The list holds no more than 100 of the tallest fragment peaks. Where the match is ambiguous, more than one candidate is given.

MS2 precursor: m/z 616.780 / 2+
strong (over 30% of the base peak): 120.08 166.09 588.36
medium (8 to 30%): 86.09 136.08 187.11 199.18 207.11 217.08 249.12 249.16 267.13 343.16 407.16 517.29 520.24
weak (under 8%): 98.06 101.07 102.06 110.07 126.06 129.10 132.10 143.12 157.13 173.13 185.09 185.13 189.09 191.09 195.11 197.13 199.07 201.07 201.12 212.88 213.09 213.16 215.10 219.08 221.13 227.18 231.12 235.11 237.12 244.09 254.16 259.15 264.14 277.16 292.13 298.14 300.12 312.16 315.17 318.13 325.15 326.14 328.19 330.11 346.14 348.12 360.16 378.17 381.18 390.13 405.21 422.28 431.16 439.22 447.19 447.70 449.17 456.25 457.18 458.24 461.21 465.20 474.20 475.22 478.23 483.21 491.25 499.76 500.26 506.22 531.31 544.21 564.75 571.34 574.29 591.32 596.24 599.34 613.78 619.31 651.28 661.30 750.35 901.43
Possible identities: {"LYQDVMSETF": 0.99}
Mods: none; Calculated mass: 1231.5431 Da; Matched intensity: 47%; Bond coverage: 7 of 9; Source protein: Zinc finger protein 57 homolog (ZFP57, Q9NU63); Organism: Homo sapiens; Measured neutral mass: 1231.545 Da; Residues the ladder does not order: L1-Y2, S7-E8
Fragment matches:
86.09: Imm-L/I
101.07: Imm-Q
102.06: Imm-E
120.08: Imm-F
136.08: Imm-Y
166.09: y1
249.12: y2-H2O
249.16: a2
267.13: y2
277.16: b2
300.12: int SET-H2O
318.13: int SET
330.11: int MSE-H2O
343.16: int QDV
346.14: int DVM
348.12: int MSE
378.17: y3-H2O
405.21: b3
407.16: int YQD
447.19: int VMSE
449.17: int MSET
465.20: y4-H2O
474.20: int QDVM
483.21: y4
506.22: int YQDV
520.24: b4
591.32: a5
596.24: y5-H2O
619.31: b5
750.35: b6

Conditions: The biological material was derived from Homo sapiens. Sample details: extract: MHC class I immunoprecipitated peptides. The peptides went into the measurement without being digested by a protease. Data were collected on orbitrap.